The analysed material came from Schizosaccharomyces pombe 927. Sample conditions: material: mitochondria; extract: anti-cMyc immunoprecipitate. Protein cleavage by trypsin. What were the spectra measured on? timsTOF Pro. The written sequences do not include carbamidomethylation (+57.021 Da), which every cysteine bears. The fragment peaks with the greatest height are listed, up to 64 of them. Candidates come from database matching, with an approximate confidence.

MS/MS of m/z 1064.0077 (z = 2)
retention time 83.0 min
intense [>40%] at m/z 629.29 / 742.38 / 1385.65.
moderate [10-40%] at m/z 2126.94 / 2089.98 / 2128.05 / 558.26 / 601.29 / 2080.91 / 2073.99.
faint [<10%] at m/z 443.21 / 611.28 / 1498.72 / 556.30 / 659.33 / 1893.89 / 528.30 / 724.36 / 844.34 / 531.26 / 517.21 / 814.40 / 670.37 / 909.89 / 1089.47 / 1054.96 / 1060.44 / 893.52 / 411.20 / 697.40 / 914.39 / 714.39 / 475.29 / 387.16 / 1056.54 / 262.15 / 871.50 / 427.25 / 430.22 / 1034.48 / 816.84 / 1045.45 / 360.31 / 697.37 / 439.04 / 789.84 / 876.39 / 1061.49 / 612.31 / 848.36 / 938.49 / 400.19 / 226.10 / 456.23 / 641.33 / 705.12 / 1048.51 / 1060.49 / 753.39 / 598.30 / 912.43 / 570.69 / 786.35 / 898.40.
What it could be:
#1 ELWEAIPVEPSCQDLANR	probable, 90%
PTMs: only the fixed ones | Formula: C92H143N25O31S | Precursor mass error: -4.4 ppm | Bond coverage: 6 of 17 | Protein match: Vacuolar protein sorting-associated protein 54 (vps54, O14093) | Position in protein: 644-661 | Organism: Schizosaccharomyces pombe | Observed mass: 2126.001 Da | Order not shown by the fragments: E1-E4, P7-V8, P10-S11, C12-R18
Peaks accounted for:
mz,ion
629.29,b(5)
742.38,b(6)
1385.65,y(12)
558.26,b(4)
601.29,a(5)
611.28,b(5)-H2O
1498.72,y(13)
724.36,b(6)-H2O
517.21,CQDL internal
411.20,b(3)-H2O
387.16,WEA internal
876.39,y(7)
1061.49,y(9) 13C
938.49,b(8)
1060.49,y(9)